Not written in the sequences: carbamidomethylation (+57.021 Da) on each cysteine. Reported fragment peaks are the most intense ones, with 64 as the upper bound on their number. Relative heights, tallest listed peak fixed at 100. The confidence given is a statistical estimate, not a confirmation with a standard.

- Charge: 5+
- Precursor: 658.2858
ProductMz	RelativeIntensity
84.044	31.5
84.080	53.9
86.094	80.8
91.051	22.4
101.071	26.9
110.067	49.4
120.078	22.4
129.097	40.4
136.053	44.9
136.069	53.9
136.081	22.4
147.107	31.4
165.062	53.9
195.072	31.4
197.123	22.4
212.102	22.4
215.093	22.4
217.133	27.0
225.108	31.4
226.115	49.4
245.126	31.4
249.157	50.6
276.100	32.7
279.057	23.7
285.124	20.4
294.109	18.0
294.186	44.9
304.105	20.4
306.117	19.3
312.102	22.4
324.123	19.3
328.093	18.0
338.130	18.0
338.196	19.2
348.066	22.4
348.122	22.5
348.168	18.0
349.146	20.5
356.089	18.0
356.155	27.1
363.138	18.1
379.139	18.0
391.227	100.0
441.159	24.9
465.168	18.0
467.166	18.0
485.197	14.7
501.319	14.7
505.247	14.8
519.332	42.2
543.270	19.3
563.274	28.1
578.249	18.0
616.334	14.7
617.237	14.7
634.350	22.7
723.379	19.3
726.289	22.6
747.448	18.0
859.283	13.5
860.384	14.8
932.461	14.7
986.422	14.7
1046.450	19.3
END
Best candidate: MQEAS[Phospho]NGKDT[Phospho]MTGHWEIMGLYIDKPFK, probability 0.15; or MQEAS[Phospho]NGKDTMT[Phospho]GHWEIMGLYIDKPFK, probability 0.15; or MQEAS[Phospho]NGKDTMTGHWEIMGLY[Phospho]IDKPFK, probability 0.10; or MQEASNGKDT[Phospho]MTGHWEIMGLY[Phospho]IDKPFK, probability 0.05
The peaks do not settle the modification site.
Observed mass: 3286.393 Da
Identified fragments, taking the likeliest candidate: 84.044 immonium E-H2O, 84.080 immonium K-NH3, 86.094 immonium L/I, 101.071 immonium Q, 120.078 immonium F, 294.186 y2+, 391.227 y3+, 501.319 y4-H2O+, 519.332 y4+, 616.334 y5-H2O+, 634.350 y5+, 747.448 y6+

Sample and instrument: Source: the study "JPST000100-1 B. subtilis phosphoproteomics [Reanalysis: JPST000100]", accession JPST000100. The sample under study is from Bacillus subtilis. Sample conditions: extract: phosphopeptide enrichment. The peptides result from digestion with trypsin. The data come from TripleTOF 5600.